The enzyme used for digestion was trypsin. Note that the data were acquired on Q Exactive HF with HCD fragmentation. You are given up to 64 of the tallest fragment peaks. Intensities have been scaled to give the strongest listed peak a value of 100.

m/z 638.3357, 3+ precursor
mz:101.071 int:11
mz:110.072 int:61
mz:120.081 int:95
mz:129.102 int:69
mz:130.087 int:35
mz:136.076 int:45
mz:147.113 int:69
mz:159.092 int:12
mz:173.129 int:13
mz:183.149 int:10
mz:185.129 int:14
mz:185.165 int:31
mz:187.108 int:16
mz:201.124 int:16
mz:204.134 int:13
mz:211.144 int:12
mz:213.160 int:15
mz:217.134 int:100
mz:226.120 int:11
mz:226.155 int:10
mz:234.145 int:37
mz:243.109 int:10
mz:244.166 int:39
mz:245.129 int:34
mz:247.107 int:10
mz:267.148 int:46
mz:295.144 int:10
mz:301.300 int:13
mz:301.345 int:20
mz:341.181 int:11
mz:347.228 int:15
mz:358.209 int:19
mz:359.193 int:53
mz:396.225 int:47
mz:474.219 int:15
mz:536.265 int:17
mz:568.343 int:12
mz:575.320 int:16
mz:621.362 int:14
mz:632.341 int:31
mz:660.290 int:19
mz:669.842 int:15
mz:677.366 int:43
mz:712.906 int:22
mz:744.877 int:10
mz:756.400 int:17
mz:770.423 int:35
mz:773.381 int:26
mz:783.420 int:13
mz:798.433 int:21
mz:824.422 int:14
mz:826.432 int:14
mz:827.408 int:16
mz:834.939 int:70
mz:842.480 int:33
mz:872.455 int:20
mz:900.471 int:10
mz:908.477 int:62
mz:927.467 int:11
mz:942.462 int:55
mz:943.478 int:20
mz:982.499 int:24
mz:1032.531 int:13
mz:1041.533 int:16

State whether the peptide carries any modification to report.
No, none to report.

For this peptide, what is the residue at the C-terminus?
Lysine [K].

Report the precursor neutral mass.
With 1.00728 as the proton mass, (m/z − 1.00728) × 3 = 1911.985 Da.

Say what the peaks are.
immonium Q: 101.071
immonium F: 120.081
y(1)-H2O: 129.102
y(1)-NH3: 130.087
y(1): 147.113
int(LS-CO): 173.129
int(PL-CO): 183.149
int(AL): 185.129
int(LS): 201.124
int(PL): 211.144
a(2): 217.134
int(QP): 226.120
y(2): 234.145
int(NQ): 243.109
b(2): 245.129
y(3): 347.228
int(QPLG): 396.225
b(9)^2: 536.265
y(5): 575.320
y(6): 632.341
b(12)^2: 669.842
y(13)^2: 712.906
y(14)^2: 770.423
y(15)-NH3^2: 826.432
y(15)^2: 834.939
y(8): 842.480
y(16)^2: 908.477

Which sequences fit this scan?
PFEDALRNQPLGPMLSK (prob. 99%)

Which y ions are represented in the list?
y1, y2, y3, y5, y6, y8, y13, y14, y15 and y16.

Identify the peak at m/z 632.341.
Ion: y(6). m/z: 632.341. Corresponds to the last 6 residues (GPMLSK), charge 1+.